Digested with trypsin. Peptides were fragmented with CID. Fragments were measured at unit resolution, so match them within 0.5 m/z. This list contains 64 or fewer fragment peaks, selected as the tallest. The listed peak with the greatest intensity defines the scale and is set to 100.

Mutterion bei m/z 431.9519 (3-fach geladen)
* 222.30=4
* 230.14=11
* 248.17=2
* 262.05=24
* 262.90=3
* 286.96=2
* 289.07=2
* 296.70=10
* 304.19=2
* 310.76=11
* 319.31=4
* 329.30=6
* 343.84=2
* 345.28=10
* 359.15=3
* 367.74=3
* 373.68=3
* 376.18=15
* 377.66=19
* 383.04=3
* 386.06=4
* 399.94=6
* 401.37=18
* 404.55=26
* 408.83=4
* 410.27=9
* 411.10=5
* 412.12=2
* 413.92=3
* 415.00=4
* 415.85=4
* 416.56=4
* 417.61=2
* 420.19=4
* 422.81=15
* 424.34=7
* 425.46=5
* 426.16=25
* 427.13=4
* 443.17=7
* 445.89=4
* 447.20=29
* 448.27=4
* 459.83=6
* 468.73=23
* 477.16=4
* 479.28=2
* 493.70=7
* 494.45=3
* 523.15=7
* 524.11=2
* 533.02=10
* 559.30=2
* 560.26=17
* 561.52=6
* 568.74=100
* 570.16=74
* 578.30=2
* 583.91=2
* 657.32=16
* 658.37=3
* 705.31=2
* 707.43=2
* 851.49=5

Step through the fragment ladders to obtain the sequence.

The precursor at m/z 431.9519, charge 3+, has a neutral mass of 1292.834 Da.

For the y series, read from the C-terminus and start from water plus a proton (19.018):
y1 376.18: +357.16 = K(+229.16)
y2 447.20: +71.02 = A
y3 560.26: +113.06 = L/I
y4 657.32: +97.06 = P
y6 851.49: +194.17 = tentatively G + H, or P + P, order unknown
How far from the last y ion to MH+? 442.35 = tentatively G + R, or N + V, after taking off the terminal +229.16, order unknown

Together the steps give [442.35][194.17]PLAK[+229.1629], with each open stretch written as its mass. I and L are not distinguished.

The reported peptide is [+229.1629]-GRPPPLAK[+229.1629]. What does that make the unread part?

- [+229.1629]-GR: calculated 442.286, observed 442.35
- PP: calculated 194.106, observed 194.17
Calculated mass 1292.833 Da; observed 1292.834 Da.

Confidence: 99%
Ions assigned: {"329.30": "y4++", "367.74": "b5++", "376.18": "y1+", "377.66": "y5++", "424.34": "b6++", "443.17": "b2+", "447.20": "y2+", "448.27": "y2+ M+1", "459.83": "b7++", "560.26": "y3+", "657.32": "y4+", "658.37": "y4+ M+1", "851.49": "y6+"}